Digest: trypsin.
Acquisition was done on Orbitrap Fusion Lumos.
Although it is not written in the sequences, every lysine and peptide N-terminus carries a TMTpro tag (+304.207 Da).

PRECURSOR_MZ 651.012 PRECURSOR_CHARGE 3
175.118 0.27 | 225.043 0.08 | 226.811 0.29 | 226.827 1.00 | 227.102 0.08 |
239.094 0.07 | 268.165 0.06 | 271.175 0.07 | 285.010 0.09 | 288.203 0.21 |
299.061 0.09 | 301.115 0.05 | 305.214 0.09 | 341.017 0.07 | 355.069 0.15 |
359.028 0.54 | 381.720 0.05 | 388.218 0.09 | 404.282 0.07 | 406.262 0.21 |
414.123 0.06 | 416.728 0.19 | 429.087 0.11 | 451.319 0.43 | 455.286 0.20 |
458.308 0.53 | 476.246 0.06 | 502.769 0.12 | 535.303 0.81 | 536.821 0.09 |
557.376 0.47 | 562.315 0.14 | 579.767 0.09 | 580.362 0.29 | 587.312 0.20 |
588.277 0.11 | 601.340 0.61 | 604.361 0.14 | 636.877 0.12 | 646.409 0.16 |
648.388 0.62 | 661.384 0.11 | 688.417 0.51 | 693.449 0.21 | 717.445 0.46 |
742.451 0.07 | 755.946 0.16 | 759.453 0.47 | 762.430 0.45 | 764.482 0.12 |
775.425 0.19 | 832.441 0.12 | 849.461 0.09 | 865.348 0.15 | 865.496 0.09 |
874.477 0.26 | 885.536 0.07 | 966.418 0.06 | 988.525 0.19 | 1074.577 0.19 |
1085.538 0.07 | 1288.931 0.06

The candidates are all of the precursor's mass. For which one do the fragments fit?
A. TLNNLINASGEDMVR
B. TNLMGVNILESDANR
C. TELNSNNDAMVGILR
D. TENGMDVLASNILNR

C - TELNSNNDAMVGILR.

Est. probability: 99%
Annotation: {"175.118": "y1", "271.175": "y2-NH3", "288.203": "y2", "301.115": "int(NDA)", "305.214": "intact tag", "406.262": "b1", "458.308": "y4", "535.303": "b2", "557.376": "y5", "648.388": "b3", "688.417": "y6", "759.453": "y7", "762.430": "b4", "832.441": "b5-NH3", "849.461": "b5", "874.477": "y8", "988.525": "y9", "1085.538": "y10-NH3"}